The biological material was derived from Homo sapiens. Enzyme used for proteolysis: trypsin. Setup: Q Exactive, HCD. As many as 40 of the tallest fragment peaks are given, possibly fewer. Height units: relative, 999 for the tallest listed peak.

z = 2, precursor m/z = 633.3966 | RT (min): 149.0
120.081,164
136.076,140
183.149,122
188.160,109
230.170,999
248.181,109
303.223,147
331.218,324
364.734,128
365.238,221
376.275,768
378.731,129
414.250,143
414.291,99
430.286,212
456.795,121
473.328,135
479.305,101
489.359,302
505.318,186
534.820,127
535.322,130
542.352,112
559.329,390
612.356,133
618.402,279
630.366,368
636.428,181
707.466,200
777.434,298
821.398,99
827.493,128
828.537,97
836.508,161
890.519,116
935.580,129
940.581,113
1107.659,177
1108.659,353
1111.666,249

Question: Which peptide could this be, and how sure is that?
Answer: [+229.1629]-TVEAFLK[+229.1629], very strong

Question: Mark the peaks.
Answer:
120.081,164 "Imm-F"
136.076,140 "n/a"
183.149,122 "n/a"
188.160,109 "n/a"
230.170,999 "cleaved tag"
248.181,109 "n/a"
303.223,147 "a1"
331.218,324 "b1"
364.734,128 "n/a"
365.238,221 "n/a"
376.275,768 "y1"
378.731,129 "n/a"
414.250,143 "n/a"
414.291,99 "n/a"
430.286,212 "b2"
456.795,121 "n/a"
473.328,135 "n/a"
479.305,101 "n/a"
489.359,302 "y2"
505.318,186 "n/a"
534.820,127 "n/a"
535.322,130 "n/a"
542.352,112 "n/a"
559.329,390 "b3"
612.356,133 "b4-H2O"
618.402,279 "n/a"
630.366,368 "b4"
636.428,181 "y3"
707.466,200 "y4"
777.434,298 "b5"
821.398,99 "n/a"
827.493,128 "n/a"
828.537,97 "n/a"
836.508,161 "y5"
890.519,116 "b6"
935.580,129 "y6"
940.581,113 "n/a"
1107.659,177 "n/a"
1108.659,353 "n/a"
1111.666,249 "n/a"